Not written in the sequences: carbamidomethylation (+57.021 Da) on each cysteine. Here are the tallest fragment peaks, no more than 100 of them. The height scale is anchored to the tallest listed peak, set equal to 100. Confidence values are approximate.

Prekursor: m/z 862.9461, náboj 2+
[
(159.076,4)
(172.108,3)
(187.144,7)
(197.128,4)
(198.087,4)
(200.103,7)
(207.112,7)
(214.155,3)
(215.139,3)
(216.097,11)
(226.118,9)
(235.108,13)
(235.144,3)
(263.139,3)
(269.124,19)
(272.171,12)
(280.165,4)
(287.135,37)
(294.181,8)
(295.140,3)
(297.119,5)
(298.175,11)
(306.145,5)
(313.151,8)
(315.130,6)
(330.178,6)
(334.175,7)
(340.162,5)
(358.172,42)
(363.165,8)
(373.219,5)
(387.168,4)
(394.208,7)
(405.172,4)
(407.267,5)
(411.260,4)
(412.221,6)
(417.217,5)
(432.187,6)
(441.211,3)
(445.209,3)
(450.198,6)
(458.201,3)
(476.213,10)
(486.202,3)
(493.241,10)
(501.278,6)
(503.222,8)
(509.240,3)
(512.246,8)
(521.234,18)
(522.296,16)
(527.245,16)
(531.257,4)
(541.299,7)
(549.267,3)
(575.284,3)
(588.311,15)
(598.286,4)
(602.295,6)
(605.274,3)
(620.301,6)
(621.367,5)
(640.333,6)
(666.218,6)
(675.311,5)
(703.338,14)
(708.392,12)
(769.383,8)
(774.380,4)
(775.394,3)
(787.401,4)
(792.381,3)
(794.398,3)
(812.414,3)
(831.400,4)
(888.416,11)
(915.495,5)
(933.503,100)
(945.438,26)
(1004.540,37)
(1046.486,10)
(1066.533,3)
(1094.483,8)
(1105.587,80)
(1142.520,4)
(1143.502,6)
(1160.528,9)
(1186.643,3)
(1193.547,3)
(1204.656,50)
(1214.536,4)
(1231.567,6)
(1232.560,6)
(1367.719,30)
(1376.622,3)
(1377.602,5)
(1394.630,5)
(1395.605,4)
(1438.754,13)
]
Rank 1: ASQAYVTAPQSVDLFK
Estimated confidence: 0.99
Modifications: none
Bond coverage: 11 of 15
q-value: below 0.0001
Protein's organism: Aquifex aeolicus
Precursor neutral mass: 1723.878 Da
Stretches of unproven order: A1-S2, P9-Q10, S11-V12, F15-K16
Fragment ions: 294.181 y2; 407.267 y3; 522.296 y4; 708.392 y6; 933.503 y8; 1004.540 y9; 1105.587 y10; 1204.656 y11; 1367.719 y12; 1438.754 y13; 159.076 b2; 287.135 b3; 358.172 b4; 521.234 b5; 620.301 b6; 792.381 b8; 915.495 y8-H2O; 1186.643 y11-H2O; 775.394 y14-NH3^2+; 269.124 b3-H2O; 340.162 b4-H2O; 503.222 b5-H2O; 602.295 b6-H2O; 703.338 b7-H2O; 774.380 b8-H2O; 330.178 a4; 493.241 a5; 172.108 int(QA-CO); 198.087 int(SQ-H2O); 200.103 int(QA); 207.112 int(AY-CO); 216.097 int(SQ); 226.118 int(PQ); 235.108 int(AY); 235.144 int(YV-CO); 263.139 int(YV); 295.140 int(PQS-H2O); 313.151 int(PQS); 334.175 int(AYV); 363.165 int(QAY); 412.221 int(PQSV); 450.198 int(SQAY); 527.245 int(PQSVD); 640.333 int(PQSVDL)
Likely also present: ITTICFDNEVYANTGGQDSGATPR (3+, m/z 863.06): 215.139 b2; 272.171 y2; 373.219 y3; 501.278 y5; 588.311 y6; 831.400 y8; 888.416 y9; 945.438 y10; 1046.486 y11; 1094.483 b9; 1160.528 y12; 1193.547 b10; 1231.567 y13; 1394.630 y14

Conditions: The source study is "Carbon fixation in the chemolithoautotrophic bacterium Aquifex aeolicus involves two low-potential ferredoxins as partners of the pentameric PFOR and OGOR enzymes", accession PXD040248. The sample was prepared from Aquifex aeolicus. Sample conditions: strain: VF5; material: cells; medium: SME mineral medium with thiosulfate under H2/CO2; time: late exponential phase; extract: total protein extract (5% SDS), S-Trap digestion. The protein sample was treated with trypsin for digestion. Measured on Q Exactive (HCD).